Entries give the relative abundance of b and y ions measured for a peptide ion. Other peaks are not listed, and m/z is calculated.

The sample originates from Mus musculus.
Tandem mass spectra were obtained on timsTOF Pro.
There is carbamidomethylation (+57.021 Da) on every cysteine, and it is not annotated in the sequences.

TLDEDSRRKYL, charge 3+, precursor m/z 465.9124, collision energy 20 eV
411.751	826	y6++
459.209	627	b4
533.786	527	y8++
574.235	545	b5
591.299	726	y9++
647.841	999	y10++

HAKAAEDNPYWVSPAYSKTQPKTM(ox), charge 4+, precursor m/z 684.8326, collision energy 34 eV
362.175	266	b7++
395.196	336	y3
408.235	301	b4
419.196	275	b8++
467.723	999	b9++
468.745	340	y8++
492.249	262	y4
549.254	262	b10++
550.276	292	y9++
585.795	406	y10++
608.315	214	b6
620.307	166	y5
634.321	345	y11++
642.294	253	b11++
677.837	445	y12++
691.828	345	b12++
721.355	39	y6
723.342	589	b7
727.371	279	y13++
735.344	205	b13++
819.389	105	b15++
820.411	240	y14++
837.385	109	b8
849.450	445	y7
901.943	100	y15++
936.482	196	y8
950.469	384	y16++
1007.491	183	y17++
1097.501	192	b10
1099.545	196	y9

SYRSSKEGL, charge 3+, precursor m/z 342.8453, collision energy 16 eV
318.166	95	y3
388.717	194	y7++
407.204	93	b3
419.706	184	b7++
446.261	151	y4
448.217	249	b8++
470.248	999	y8++
494.236	62	b4
533.293	139	y5
581.268	119	b5
620.325	92	y6
709.363	88	b6

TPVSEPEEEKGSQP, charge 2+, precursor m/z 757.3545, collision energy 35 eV
298.176	725	b3
385.208	757	b4
388.183	768	y4
514.251	999	b5
516.278	799	y5
645.320	473	y6
740.346	704	b7
774.363	221	y7
869.389	210	b8
903.405	252	y8
998.431	463	b9
1000.458	579	y9

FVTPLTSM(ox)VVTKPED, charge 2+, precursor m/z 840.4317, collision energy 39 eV
348.192	239	b3
360.140	999	y3
488.235	239	y4
558.329	326	b5
589.283	673	y5
688.351	467	y6
787.420	782	y7
992.512	521	b9
1021.487	434	y9
1091.581	684	b10

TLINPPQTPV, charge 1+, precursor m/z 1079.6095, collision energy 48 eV
444.245	392	y4
541.298	509	y5
636.372	539	b6
638.351	999	y6
752.394	470	y7
764.430	666	b7
865.478	872	y8

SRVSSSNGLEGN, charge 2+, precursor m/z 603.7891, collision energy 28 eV
319.125	893	y3
430.241	440	b4
489.230	999	y5
517.273	320	b5
603.273	653	y6
604.305	853	b6
718.348	626	b7
775.369	613	b8
888.453	799	b9
1017.496	400	b10
1074.517	599	b11

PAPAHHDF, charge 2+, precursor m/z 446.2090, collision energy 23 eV
418.172	281	y3
474.246	258	b5
555.231	326	y4
611.305	172	b6
626.268	79	y5
723.321	999	y6
794.358	471	y7

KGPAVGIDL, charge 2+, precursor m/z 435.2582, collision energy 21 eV
354.214	575	b4
360.213	236	y3
417.234	210	y4
453.282	678	b5
510.303	493	b6
516.303	450	y5
623.388	506	b7
738.414	999	b8

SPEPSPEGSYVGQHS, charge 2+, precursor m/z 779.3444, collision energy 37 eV
314.135	999	b3
411.187	906	b4
428.189	684	y4
498.219	916	b5
527.257	333	y5
595.272	694	b6
724.315	444	b7
777.353	666	y7
781.336	620	b8
834.374	527	y8
868.368	583	b9
1031.432	398	b10
1060.469	666	y10

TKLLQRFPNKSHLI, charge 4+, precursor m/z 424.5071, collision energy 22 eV
343.234	245	b3
370.742	434	b6++
382.245	399	y3
404.737	162	y7++
444.277	215	b7++
456.318	158	b4
469.277	333	y4
478.272	408	y8++
549.825	364	b9++
556.322	442	y9++
584.377	456	b5
597.372	158	y5
613.872	320	b10++
620.352	999	y10++
676.893	267	y11++
711.415	202	y6
725.917	267	b12++
733.436	215	y12++
740.478	329	b6

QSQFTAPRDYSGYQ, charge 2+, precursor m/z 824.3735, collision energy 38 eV
310.140	394	y2
344.156	806	b3
367.161	467	y3
454.193	458	y4
491.225	660	b4
592.273	962	b5
617.257	541	y5
663.310	578	b6
760.362	422	b7
888.385	440	y7
916.464	92	b8
985.437	999	y8
1031.490	312	b9
1056.474	632	y9

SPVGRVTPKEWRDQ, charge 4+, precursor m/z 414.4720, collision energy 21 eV
349.203	412	b7++
418.204	509	y3
479.741	658	y7++
530.265	374	y8++
579.799	348	y9++
604.284	999	y4
657.849	290	y10++
686.360	458	y11++
697.389	58	b12++
697.399	58	b7
733.326	690	y5
735.894	857	y12++
754.902	361	b13++
861.421	161	y6
958.474	271	y7

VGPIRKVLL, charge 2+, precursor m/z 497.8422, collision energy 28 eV
523.335	376	b5
628.450	554	y5
651.430	594	b6
741.535	218	y6
750.498	999	b7
838.587	287	y7
863.583	722	b8
895.609	761	y8